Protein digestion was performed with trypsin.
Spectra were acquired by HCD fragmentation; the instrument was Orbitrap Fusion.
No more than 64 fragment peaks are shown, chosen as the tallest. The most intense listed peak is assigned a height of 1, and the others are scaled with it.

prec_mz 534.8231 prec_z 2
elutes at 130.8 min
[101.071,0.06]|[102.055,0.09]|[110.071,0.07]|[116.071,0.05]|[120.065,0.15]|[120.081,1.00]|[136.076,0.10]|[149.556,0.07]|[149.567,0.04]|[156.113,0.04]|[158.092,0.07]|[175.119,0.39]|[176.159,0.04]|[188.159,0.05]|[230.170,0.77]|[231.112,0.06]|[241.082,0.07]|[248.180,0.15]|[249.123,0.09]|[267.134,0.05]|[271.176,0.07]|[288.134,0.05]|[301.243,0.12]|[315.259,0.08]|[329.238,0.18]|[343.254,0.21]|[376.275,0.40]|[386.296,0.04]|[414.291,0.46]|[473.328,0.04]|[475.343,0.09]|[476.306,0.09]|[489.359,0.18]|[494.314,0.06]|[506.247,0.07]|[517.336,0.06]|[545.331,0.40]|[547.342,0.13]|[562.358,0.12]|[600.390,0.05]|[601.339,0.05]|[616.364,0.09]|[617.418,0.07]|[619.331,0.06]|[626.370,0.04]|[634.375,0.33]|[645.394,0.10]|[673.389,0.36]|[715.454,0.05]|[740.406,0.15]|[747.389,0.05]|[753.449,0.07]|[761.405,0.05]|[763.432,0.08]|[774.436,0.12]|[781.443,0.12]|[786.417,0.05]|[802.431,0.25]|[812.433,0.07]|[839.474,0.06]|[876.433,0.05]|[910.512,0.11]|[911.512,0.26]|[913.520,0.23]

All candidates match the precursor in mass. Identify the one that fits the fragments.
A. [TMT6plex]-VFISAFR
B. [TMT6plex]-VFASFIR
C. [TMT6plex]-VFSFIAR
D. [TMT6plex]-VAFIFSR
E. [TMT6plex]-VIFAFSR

(B)

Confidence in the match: confident
Ions assigned:
mz,ion
120.08,imm. F
230.17,cleaved tag
175.12,y1
634.38,b4
329.24,b1
740.41,y6
547.34,b3
781.44,b5
301.24,a1
616.36,b4-H2O
476.31,b2
763.43,b5-H2O
158.09,y1-NH3
753.45,a5
271.18,y2-NH3